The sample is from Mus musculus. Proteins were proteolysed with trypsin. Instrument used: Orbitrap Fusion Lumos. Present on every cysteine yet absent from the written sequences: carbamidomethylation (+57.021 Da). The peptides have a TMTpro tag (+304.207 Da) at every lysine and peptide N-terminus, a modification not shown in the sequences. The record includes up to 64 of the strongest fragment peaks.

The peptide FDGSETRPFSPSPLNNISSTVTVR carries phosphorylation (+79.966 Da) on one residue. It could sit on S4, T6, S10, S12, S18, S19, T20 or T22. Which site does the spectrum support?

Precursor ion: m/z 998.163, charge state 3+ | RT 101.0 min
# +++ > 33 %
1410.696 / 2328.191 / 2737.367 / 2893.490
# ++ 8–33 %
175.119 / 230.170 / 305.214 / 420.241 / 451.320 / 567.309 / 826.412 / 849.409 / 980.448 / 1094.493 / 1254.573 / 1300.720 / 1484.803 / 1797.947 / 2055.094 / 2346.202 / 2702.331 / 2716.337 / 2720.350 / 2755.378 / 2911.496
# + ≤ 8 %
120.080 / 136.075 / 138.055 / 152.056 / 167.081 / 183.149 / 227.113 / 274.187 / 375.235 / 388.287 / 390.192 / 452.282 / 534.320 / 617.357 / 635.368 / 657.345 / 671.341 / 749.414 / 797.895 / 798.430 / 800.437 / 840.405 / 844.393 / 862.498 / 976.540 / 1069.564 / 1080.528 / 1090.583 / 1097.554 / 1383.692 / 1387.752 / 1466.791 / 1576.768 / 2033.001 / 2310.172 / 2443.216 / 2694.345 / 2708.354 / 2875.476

Localized to S10: FDGSETRPFS[+79.9663]PSPLNNISSTVTVR. Compatible with y13 at 1387.752 and y14 at 1484.803: S10. Not compatible: S12. Looking at b9^2 at 671.341, y15^2 at 826.412 and b7 at 1097.554, the match is with S10, not with T6. Agreement with y15^2 at 826.412, b5 at 840.405 and b7 at 1097.554 is found for S10 but not for S4.

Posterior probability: 99%
Fragment assignments:
- 120.080: imm. F
- 175.119: y1
- 274.187: y2
- 305.214: cleaved tag
- 375.235: y3
- 452.282: b1
- 567.309: b2
- 671.341: b9^2
- 749.414: y7
- 797.895: b12-98^2
- 826.412: y15^2
- 840.405: b5
- 862.498: y8
- 976.540: y9
- 1069.564: a7
- 1080.528: b7-17
- 1090.583: y10
- 1097.554: b7
- 1300.720: y12
- 1387.752: y13
- 1410.696: b10-98
- 1466.791: y14-18
- 1484.803: y14
- 1797.947: y17-98
- 2033.001: b16-98
- 2055.094: y19-98
- 2328.191: y22-98
- 2443.216: y23-98